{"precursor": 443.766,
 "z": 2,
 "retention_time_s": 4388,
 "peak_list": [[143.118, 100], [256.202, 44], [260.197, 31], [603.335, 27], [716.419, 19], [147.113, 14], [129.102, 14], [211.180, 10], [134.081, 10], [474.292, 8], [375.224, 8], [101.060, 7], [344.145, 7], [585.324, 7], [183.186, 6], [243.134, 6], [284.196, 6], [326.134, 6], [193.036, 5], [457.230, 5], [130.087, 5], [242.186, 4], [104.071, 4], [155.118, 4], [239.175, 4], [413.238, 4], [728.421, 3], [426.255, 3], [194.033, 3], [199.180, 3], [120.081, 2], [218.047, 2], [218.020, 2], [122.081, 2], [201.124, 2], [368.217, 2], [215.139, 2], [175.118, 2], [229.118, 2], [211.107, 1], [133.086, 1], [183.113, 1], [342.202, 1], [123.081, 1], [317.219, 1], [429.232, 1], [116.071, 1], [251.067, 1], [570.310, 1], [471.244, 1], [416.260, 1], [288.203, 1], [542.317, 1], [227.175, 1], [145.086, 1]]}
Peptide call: [Carbamidomethyl]-ILEVDLK (0.45); [Carbamidomethyl]-LLEVDLK (0.45)
I/L variants: identical fragment masses.
Identified fragments for the leading candidate: y1-H2O = 129.10, y1-NH3 = 130.09, a1 = 143.12, y1 = 147.11, EV-CO internal = 201.12, EV-H2O internal = 211.11, LE-CO internal = 215.14, EV internal = 229.12, y2-H2O = 242.19, LE internal = 243.13, a2 = 256.20, y2 = 260.20, b2 = 284.20, EVD-H2O internal = 326.13, LEV internal = 342.20, EVD internal = 344.15, y3 = 375.22, b3 = 413.24, LEVD internal = 457.23, y4 = 474.29, y5-H2O = 585.32, y5 = 603.34, y6 = 716.42

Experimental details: organism=Homo sapiens. The study maps RNA-binding proteins (the RBPome) of primary T helper cells by UV crosslinking followed by oligo-dT RNA interactome capture and orthogonal organic phase separation. This human RNA interactome capture subset compares UV-crosslinked with non-crosslinked CD4+ T cell blasts cultured under TH0 conditions from separate donors, plus one induced regulatory T cell sample. enzyme=trypsin. The measurements used Q Exactive HF as the mass spectrometer and HCD for fragmentation.